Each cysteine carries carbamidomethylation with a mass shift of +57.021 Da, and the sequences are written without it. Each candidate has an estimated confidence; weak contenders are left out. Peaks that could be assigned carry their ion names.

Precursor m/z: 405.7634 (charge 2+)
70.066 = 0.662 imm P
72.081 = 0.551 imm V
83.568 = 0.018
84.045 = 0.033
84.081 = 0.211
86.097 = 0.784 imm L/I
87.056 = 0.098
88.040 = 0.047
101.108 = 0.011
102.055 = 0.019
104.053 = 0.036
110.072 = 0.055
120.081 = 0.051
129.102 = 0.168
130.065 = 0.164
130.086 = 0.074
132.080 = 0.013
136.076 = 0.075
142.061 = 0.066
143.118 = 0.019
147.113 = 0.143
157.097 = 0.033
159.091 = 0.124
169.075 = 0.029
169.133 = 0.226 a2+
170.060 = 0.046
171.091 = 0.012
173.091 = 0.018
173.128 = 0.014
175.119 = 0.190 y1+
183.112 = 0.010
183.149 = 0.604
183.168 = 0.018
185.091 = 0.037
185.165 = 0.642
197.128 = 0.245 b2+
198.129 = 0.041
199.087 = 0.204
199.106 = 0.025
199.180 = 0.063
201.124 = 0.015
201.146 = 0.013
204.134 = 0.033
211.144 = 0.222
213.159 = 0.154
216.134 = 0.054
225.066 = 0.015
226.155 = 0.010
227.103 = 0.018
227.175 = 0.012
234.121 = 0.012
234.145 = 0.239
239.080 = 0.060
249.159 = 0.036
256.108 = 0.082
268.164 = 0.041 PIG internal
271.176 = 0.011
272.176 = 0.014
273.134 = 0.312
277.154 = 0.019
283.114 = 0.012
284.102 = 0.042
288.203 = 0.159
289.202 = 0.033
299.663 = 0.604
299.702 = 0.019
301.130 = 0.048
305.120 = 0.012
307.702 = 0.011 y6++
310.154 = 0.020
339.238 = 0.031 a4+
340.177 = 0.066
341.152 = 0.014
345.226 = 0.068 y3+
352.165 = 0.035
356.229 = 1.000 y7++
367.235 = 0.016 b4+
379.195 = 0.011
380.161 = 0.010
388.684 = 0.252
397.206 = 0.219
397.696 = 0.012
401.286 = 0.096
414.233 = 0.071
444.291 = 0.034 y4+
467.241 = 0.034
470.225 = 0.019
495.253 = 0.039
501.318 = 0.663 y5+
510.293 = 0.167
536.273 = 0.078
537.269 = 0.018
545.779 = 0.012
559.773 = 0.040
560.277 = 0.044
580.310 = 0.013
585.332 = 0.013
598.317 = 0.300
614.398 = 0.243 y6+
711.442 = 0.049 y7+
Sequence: VPIGVVAR
Confidence: near certain, 99%
Molecular formula: C37H67N11O9
Calculated mass: 809.5123 Da
Precursor error: -0.1 ppm
Intensity explained: 41%
Source protein: Larval cuticle protein A2B (PSYICH_LOCUS9737, A0A9P0D0L5)
Residues: 114-121
Observed mass: 809.512 Da
Order taken from the database: V6-A7

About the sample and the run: This sample is of Psylliodes chrysocephalus origin. Conditions of this sample: material: whole body, adult females (pool of 4). Enzymatic digestion was performed using trypsin. MS instrument: Q Exactive | fragmentation: HCD.